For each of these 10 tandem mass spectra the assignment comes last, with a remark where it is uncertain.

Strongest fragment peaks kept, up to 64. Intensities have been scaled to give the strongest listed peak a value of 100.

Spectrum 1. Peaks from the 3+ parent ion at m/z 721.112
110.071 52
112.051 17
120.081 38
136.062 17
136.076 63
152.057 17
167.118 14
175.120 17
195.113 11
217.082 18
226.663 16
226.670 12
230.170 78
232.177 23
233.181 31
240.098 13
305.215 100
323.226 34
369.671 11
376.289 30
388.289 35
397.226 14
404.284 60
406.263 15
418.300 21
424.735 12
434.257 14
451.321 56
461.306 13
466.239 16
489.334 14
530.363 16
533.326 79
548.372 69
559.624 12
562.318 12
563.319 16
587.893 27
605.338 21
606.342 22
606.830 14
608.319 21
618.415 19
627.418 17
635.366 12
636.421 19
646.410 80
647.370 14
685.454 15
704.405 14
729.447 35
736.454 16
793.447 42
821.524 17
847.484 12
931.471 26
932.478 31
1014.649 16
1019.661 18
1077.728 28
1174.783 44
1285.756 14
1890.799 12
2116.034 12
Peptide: [TMTpro]-VEIM[Oxidation]PPPPK[TMTpro]PK[TMTpro] - near certain, 99%
Cleavages seen: 9 of 10
Peak identities: {"y1": 451.321, "y2": 548.372, "y4": 1077.728, "y5": 1174.783, "y5^2": 587.893, "y6^2": 636.421, "b1": 404.284, "b2": 533.326, "b3": 646.410, "b4": 793.447, "y2-H2O": 530.363, "b4-CH4SO": 729.447, "a1": 376.289, "a3": 618.415, "internal PPK[TMTpro]": 627.418, "internal PPPPK[TMTpro]": 821.524, "cleaved tag": 305.215}

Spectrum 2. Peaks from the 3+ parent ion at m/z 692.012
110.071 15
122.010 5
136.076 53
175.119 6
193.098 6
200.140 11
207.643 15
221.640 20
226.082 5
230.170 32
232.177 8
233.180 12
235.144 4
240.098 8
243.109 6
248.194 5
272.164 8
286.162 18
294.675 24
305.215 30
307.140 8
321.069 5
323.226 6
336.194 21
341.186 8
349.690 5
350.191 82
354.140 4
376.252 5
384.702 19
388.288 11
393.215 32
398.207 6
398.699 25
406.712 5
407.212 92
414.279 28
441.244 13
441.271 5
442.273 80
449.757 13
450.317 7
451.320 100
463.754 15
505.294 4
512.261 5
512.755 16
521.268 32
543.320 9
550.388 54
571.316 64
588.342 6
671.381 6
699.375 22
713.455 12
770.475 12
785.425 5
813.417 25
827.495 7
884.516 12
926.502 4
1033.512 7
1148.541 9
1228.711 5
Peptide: [TMTpro]-HEQNIDC[Methylthio]GGGYVK[TMTpro] - near certain, 99%
Cleavages seen: 12 of 12
Peak identities: {"y1": 451.320, "y2": 550.388, "y3": 713.455, "y4": 770.475, "y5": 827.495, "y6": 884.516, "y7": 1033.512, "y8": 1148.541, "b1": 442.273, "b1^2": 221.640, "b2": 571.316, "b2^2": 286.162, "b3": 699.375, "b3^2": 350.191, "b4": 813.417, "b4^2": 407.212, "b5": 926.502, "b5^2": 463.754, "b6^2": 521.268, "b3-H2O^2": 341.186, "b4-H2O^2": 398.207, "b4-NH3^2": 398.699, "b6-H2O^2": 512.261, "b6-NH3^2": 512.755, "a1": 414.279, "a2": 543.320, "a3": 671.381, "a4": 785.425, "internal QN": 243.109, "internal C[Methylthio]GGG": 321.069, "immonium H": 110.071, "immonium Y": 136.076, "cleaved tag": 305.215}

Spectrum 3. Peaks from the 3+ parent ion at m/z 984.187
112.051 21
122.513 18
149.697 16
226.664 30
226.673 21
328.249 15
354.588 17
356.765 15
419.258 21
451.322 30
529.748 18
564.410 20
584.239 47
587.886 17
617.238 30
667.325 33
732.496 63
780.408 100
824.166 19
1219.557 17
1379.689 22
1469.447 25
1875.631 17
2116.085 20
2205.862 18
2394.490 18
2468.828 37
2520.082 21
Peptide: [TMTpro]-NVC[Methylthio]LPPEMEVALTEDQVPALK[TMTpro] - very likely, 90%
Cleavages seen: 6 of 20
Peak identities: {"y1": 451.322, "y2": 564.410, "y4": 732.496, "b1": 419.258, "b3": 667.325, "b4": 780.408, "internal PPEME": 584.239}

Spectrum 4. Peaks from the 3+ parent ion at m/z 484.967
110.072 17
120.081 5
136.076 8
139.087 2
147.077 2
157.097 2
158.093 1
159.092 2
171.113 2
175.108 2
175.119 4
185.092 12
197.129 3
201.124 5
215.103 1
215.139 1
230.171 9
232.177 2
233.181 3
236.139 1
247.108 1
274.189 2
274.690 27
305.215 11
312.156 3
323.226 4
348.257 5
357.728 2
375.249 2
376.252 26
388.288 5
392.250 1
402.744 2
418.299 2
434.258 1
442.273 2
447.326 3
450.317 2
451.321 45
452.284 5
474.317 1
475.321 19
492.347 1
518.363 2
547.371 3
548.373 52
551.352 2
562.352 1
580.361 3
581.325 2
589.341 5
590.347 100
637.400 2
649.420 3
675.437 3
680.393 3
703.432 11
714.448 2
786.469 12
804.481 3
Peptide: [TMTpro]-AVDITTPK[TMTpro] - near certain, 99%
Cleavages seen: 7 of 7
Peak identities: {"y1": 451.321, "y2": 548.373, "y2^2": 274.690, "y3": 649.420, "b1": 376.252, "b2": 475.321, "b3": 590.347, "b4": 703.432, "b5": 804.481, "b5-H2O": 786.469, "a1": 348.257, "a2": 447.326, "a3": 562.352, "a4": 675.437, "internal IT-H2O": 197.129, "internal VD": 215.103, "internal IT": 215.139, "cleaved tag": 305.215}

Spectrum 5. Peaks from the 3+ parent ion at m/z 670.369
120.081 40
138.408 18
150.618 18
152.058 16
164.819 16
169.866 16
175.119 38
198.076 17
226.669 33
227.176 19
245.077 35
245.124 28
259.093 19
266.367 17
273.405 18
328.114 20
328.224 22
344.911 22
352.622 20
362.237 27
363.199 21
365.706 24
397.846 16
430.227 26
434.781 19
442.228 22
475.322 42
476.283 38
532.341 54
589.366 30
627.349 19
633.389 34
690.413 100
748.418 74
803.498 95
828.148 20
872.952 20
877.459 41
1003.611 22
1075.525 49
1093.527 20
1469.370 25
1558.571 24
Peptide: [TMTpro]-GLGTDEESILTLLTSR - near certain, 99%
Cleavages seen: 14 of 15
Peak identities: {"y1": 175.119, "y3": 363.199, "y4": 476.283, "y5": 589.366, "y6": 690.413, "y7": 803.498, "y9": 1003.611, "b1": 362.237, "b2": 475.322, "b3": 532.341, "b4": 633.389, "b5": 748.418, "b6": 877.459, "b8": 1093.527, "y2-NH3": 245.124, "b8-H2O": 1075.525, "internal IL": 227.176, "internal DE": 245.077, "internal EE": 259.093, "internal ILT": 328.224}

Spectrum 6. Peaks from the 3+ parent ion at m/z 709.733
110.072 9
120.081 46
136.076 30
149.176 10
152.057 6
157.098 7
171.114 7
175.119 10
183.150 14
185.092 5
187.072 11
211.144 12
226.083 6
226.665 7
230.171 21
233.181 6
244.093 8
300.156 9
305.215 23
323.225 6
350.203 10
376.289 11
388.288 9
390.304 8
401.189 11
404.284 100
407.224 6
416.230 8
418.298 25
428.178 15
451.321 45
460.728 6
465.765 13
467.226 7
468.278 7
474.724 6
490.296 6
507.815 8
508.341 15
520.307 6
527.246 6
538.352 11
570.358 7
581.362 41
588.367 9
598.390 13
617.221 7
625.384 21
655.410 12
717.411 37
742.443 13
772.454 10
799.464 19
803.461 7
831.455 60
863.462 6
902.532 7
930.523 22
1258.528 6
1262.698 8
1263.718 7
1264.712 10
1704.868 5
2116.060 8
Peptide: [TMTpro]-VPSENVLGEVGSGFK[TMTpro] - near certain, 99%
Cleavages seen: 10 of 14
Peak identities: {"y1": 451.321, "y2": 598.390, "y3": 655.410, "y4": 742.443, "y5": 799.464, "b1": 404.284, "b3": 588.367, "b4": 717.411, "b5": 831.455, "b6": 930.523, "y2-NH3": 581.362, "b3-H2O": 570.358, "a1": 376.289, "a5": 803.461, "a6": 902.532, "internal VG": 157.098, "internal LG": 171.114, "internal PS": 185.092, "internal GE": 187.072, "internal EN-H2O": 226.083, "internal EN": 244.093, "internal LGE": 300.156, "internal PSEN": 428.178, "internal PSENV": 527.246, "immonium F": 120.081, "cleaved tag": 305.215}

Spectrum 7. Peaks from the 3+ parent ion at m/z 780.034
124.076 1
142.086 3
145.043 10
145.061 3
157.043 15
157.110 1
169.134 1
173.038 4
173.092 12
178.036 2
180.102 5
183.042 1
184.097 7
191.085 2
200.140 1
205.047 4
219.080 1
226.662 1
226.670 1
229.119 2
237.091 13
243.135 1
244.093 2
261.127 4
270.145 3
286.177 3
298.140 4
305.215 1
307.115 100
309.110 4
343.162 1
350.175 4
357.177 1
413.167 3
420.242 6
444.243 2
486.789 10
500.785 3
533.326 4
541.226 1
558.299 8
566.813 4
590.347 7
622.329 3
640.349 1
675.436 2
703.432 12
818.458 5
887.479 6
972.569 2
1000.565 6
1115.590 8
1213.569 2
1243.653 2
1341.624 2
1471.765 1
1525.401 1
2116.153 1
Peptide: [TMTpro]-DSSDEHC[Methylthio]VDISSVGTPLAR - toss-up, 60%
Peak identities: {"y9": 887.479, "y9^2": 444.243, "y10": 1000.565, "y10^2": 500.785, "y11": 1115.590, "y11^2": 558.299}

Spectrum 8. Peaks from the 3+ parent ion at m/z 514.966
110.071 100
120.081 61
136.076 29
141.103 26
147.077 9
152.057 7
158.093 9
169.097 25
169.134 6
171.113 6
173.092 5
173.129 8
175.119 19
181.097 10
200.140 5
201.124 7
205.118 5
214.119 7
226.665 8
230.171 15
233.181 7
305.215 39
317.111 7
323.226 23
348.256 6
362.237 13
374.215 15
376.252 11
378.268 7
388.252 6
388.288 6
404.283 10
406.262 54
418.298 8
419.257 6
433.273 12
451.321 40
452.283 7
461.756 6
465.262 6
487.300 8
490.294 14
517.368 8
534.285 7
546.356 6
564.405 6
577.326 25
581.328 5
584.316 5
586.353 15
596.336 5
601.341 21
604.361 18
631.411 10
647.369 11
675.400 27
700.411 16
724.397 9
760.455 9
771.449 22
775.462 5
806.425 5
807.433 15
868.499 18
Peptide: [TMTpro]-TPTAPAVNLAGAR - near certain, 99%
Cleavages seen: 9 of 12
Peak identities: {"y1": 175.119, "y4": 374.215, "y5": 487.300, "y6": 601.341, "y7": 700.411, "y8": 771.449, "y9": 868.499, "b1": 406.262, "b3": 604.361, "b4": 675.400, "y1-NH3": 158.093, "y6-NH3": 584.316, "y10-NH3^2": 461.756, "b3-H2O": 586.353, "a1": 378.268, "cleaved tag": 305.215}

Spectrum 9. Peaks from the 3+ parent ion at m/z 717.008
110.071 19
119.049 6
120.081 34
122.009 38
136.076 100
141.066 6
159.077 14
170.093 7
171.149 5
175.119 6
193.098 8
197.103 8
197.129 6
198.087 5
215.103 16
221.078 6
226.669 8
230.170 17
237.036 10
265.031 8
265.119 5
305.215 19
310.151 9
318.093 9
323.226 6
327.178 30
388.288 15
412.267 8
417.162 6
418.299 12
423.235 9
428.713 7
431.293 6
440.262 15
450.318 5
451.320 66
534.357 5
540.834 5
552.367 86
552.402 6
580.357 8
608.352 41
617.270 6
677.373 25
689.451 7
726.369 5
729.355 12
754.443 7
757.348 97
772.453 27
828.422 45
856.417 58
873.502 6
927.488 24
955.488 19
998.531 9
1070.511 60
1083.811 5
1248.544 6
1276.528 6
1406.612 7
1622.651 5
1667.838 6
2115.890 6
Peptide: [Acetyl]-AGRLPAC[Methylthio]VVDC[Methylthio]GTGYTK[TMTpro] - near certain, 99%
Cleavages seen: 11 of 16
Peak identities: {"y1": 451.320, "y2": 552.367, "y4": 772.453, "y5": 873.502, "b3": 327.178, "b4": 440.262, "b6": 608.352, "b7": 757.348, "b8": 856.417, "b8^2": 428.713, "b9": 955.488, "b10": 1070.511, "b12": 1276.528, "y2-H2O": 534.357, "y4-H2O": 754.443, "b3-NH3": 310.151, "b4-NH3": 423.235, "a4": 412.267, "a6": 580.357, "a7": 729.355, "a8": 828.422, "a9": 927.488, "a12": 1248.544, "internal GT-H2O": 141.066, "internal GT": 159.077, "internal VD": 215.103, "internal DC[Methylthio]-CO": 237.036, "internal DC[Methylthio]": 265.031, "internal YT": 265.119, "internal PAC[Methylthio]": 318.093, "internal PAC[Methylthio]V": 417.162, "immonium Y": 136.076, "cleaved tag": 305.215}

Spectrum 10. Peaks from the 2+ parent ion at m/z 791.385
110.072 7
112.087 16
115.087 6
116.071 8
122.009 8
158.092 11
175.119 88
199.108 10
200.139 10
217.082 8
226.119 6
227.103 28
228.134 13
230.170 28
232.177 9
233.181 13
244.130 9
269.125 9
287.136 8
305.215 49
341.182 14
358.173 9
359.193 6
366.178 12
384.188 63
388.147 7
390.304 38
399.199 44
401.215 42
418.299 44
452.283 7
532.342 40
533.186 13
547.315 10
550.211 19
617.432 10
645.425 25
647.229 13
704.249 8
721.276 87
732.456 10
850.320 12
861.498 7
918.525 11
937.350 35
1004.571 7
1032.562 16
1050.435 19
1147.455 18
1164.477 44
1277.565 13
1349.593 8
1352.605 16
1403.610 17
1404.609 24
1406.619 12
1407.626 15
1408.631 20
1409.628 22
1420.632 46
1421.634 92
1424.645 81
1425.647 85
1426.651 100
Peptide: [TMTpro]-INISEGNC[Methylthio]PER - near certain, 99%
Cleavages seen: 9 of 10
Peak identities: {"y1": 175.119, "y3": 401.215, "y4": 550.211, "y6": 721.276, "y7": 850.320, "y8": 937.350, "y9": 1050.435, "y10": 1164.477, "b1": 418.299, "b2": 532.342, "b3": 645.425, "b4": 732.456, "b5": 861.498, "b6": 918.525, "b7": 1032.562, "y1-NH3": 158.092, "y2-NH3": 287.136, "y3-NH3": 384.188, "y4-NH3": 533.186, "y5-NH3": 647.229, "y6-NH3": 704.249, "y10-NH3": 1147.455, "a1": 390.304, "a3": 617.432, "a7": 1004.571, "internal PE-CO": 199.108, "internal NI-CO": 200.139, "internal SE": 217.082, "internal PE": 227.103, "internal NI": 228.134, "internal SEGN": 388.147, "immonium R-NH3": 112.087, "cleaved tag": 305.215}

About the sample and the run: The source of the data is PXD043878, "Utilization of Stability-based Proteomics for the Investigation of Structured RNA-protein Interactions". Origin (species): Homo sapiens. Digestion of the proteins employed trypsin. The spectra come from Orbitrap Exploris 480, and fragmentation was by HCD.